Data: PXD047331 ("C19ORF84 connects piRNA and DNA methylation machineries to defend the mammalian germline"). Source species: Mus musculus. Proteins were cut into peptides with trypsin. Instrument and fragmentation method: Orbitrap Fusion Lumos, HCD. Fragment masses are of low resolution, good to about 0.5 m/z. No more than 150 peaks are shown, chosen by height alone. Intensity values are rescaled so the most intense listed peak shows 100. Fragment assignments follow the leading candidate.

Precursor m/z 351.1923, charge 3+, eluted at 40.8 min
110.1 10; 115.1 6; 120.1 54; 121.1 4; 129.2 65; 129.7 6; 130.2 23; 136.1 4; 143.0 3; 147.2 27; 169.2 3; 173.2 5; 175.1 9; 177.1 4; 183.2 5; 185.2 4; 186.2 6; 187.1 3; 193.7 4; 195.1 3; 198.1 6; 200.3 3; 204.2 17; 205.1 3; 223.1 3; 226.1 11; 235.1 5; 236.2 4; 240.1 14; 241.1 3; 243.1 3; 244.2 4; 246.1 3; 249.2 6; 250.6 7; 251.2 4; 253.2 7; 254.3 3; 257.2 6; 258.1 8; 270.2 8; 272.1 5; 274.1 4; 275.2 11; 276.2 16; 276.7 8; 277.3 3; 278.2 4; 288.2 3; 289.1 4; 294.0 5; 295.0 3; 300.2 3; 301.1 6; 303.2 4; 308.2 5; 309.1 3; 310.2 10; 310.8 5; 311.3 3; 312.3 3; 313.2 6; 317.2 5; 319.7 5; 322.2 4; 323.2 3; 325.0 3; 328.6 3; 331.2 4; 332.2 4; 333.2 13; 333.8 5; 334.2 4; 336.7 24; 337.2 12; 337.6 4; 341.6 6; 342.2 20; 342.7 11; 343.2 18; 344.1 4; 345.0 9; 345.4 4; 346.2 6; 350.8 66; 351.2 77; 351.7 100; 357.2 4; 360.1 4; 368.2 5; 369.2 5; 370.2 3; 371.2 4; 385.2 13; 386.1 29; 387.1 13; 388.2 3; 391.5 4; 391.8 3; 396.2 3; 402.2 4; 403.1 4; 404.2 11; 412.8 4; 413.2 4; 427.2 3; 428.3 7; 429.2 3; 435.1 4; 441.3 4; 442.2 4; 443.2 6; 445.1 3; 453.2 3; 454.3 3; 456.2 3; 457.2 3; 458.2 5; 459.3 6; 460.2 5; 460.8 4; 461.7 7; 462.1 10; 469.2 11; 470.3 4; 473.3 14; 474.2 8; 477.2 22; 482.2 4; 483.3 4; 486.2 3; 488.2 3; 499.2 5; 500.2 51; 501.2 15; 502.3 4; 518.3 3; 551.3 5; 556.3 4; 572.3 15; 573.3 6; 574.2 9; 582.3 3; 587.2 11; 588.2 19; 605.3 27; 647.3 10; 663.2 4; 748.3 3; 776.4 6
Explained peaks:
imm. F	120.1
y1-18	129.2
y1	147.2
b4^2	250.6
b2-17	253.2
y2-18	257.2
b2	270.2
y2	275.2
y4^2	276.2
b3	385.2
y3	404.2
y7^2	469.2
b4	500.2
b4 iso1	501.2
y4	551.3
b5	647.3
b6	776.4
Candidates:
1. LRDDFEKK picked at isotope +1 [0.90]
2. KQM(+15.99)M(+15.99)LLQK [0.05]
Mods: none; Molecular formula: C46H75N13O15; Bonds covered: 7 of 7; Neutral mass: 1050.555 Da (M+1 peak); Order not shown by the fragments: none